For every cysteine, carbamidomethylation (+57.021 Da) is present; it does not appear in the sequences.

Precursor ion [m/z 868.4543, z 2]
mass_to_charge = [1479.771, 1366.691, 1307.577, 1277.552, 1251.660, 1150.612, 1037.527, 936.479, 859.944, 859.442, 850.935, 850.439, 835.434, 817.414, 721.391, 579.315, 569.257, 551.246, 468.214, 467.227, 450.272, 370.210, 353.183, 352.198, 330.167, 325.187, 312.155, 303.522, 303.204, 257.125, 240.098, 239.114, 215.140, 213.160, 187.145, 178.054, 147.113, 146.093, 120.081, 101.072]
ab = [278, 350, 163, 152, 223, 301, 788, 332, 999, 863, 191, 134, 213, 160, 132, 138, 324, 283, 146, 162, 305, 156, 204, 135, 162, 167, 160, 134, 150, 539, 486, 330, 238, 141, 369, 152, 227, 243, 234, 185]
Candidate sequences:
1. QQIDTLTTNAAEFGVK - 0.99
Modified residues: none | Molecular formula: C75H122N20O27 | Monoisotopic mass: 1734.8788 Da | Share of listed intensity explained: 84% | Backbone bonds with an ion: 12 of 15 | Source protein: 3-isopropylmalate dehydratase large subunit (leuC, A0ABT6TGW5) | Position in protein: 81-96 | Stretches of unproven order: G14-V15
Annotated peaks: 147.113 y1 | 303.204 y3 | 450.272 y4 | 579.315 y5 | 721.391 y7 | 835.434 y8 | 936.479 y9 | 1037.527 y10 | 1150.612 y11 | 1251.660 y12 | 1366.691 y13 | 1479.771 y14 | 257.125 b2 | 370.210 b3 | 817.414 y8-H2O | 239.114 b2-H2O | 240.098 b2-NH3 | 352.198 b3-H2O | 353.183 b3-NH3 | 467.227 b4-H2O | 468.214 b4-NH3 | 569.257 b5-NH3 | 101.072 a1 | 859.442 precursor-H2O^2 | 187.145 int. TL-CO | 215.140 int. TL | 312.155 int. IDT-H2O | 330.167 int. IDT | 120.081 F immonium | 859.944 precursor-H2O^2 iso1

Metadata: Species: Cohnella sp. The sample: strain: 56 VKM B-36720; genome: JAZDQE000000000; material: culture supernatant (secretome); extract: in-gel tryptic digest. The protease here was trypsin. The instrument was Q Exactive HF, and the fragmentation method was HCD.